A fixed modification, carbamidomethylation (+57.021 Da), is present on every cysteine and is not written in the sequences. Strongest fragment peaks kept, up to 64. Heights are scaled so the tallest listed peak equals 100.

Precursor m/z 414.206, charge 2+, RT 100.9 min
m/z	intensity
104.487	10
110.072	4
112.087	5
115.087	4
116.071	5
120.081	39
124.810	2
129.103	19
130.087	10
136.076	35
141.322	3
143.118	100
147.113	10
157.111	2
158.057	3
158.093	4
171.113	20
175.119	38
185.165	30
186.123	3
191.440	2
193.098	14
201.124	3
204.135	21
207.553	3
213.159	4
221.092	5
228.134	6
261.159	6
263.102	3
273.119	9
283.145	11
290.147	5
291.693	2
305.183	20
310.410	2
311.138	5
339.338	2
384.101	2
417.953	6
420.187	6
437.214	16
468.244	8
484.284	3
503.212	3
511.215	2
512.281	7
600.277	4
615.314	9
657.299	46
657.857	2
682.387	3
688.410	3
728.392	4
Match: GLGYFDR
Reliability: 99%
Next best: none in contention
Elemental formula: C38H54N10O11
Calculated mass: 826.3974 Da
Matched intensity: 62%
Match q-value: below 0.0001
Organism: Bordetella bronchiseptica
Precursor neutral mass: 826.397 Da
Order taken from the database: G1-L2
Ion assignments:
| m/z | ion |
|---|---|
| 175.119 | y1 |
| 290.147 | y2 |
| 437.214 | y3 |
| 600.277 | y4 |
| 657.299 | y5 |
| 171.113 | b2 |
| 228.134 | b3 |
| 158.093 | y1-NH3 |
| 273.119 | y2-NH3 |
| 420.187 | y3-NH3 |
| 143.118 | a2 |
| 193.098 | int GY-CO |
| 221.092 | int GY |
| 263.102 | int FD |
| 283.145 | int YF-CO |
| 311.138 | int YF |
| 112.087 | immonium R-NH3 |
| 120.081 | immonium F |
| 136.076 | immonium Y |

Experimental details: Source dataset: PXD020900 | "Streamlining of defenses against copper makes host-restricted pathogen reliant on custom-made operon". organism=Bordetella bronchiseptica. Sample details: material: cells; medium: Stainer-Scholte medium. Digestion was done with trypsin. The instrument in this experiment was Q Exactive.